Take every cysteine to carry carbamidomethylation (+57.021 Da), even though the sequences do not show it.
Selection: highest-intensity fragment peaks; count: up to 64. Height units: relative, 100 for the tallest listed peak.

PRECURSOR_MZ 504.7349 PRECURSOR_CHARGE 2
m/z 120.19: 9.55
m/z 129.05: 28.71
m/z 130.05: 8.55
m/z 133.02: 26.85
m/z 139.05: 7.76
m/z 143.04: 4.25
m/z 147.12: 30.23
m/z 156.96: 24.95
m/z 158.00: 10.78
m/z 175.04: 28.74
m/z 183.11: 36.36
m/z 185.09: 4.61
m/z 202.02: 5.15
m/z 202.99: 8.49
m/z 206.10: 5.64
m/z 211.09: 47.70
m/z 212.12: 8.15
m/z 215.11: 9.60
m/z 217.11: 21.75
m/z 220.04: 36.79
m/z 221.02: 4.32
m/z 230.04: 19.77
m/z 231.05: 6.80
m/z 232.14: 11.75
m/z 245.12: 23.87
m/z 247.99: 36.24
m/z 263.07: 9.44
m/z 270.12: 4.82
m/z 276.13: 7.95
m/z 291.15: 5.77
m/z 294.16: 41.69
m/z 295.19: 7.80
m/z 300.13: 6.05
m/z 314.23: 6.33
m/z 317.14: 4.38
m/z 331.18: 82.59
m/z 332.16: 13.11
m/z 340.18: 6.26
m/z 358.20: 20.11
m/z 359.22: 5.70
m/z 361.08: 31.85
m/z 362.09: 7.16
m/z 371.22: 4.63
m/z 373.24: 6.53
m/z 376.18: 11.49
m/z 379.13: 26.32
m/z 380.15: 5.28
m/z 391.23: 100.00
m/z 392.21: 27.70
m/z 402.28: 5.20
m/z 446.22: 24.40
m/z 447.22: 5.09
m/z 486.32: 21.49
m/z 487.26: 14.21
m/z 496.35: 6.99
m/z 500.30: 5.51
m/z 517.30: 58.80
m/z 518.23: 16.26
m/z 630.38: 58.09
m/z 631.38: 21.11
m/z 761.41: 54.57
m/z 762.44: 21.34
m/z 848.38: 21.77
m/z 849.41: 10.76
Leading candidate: CSMLAN[+0.9840]VGR (prob. 99%)
Monoisotopic mass: 1007.4528 Da
Error: +2.4 ppm
Explained intensity: 49%
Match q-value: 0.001
Fragment matches: 175.04 y1, 232.14 y2, 331.18 y3, 446.22 y4, 517.30 y5, 630.38 y6, 761.41 y7, 848.38 y8, 247.99 b2, 379.13 b3, 215.11 y2-NH3, 314.23 y3-NH3, 500.30 y5-NH3, 230.04 b2-H2O, 361.08 b3-H2O, 133.02 a1, 220.04 a2, 380.15 b3 isotope, 447.22 y4 isotope, 518.23 y5 isotope, 631.38 y6 isotope, 762.44 y7 isotope, 849.41 y8 isotope

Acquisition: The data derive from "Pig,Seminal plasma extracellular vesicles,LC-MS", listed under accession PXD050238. Species of origin: Sus scrofa domesticus. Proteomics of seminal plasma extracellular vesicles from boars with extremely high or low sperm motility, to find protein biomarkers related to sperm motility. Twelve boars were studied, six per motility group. Sample details: strain: Yorkshire; material: seminal plasma extracellular vesicles; extract: ultracentrifugation-isolated vesicles, urea lysis, FASP trypsin digest. Protease for the digest: trypsin. Fragmentation was carried out by HCD, with Orbitrap Fusion as the instrument. Fragment m/z values are accurate only to about 0.5.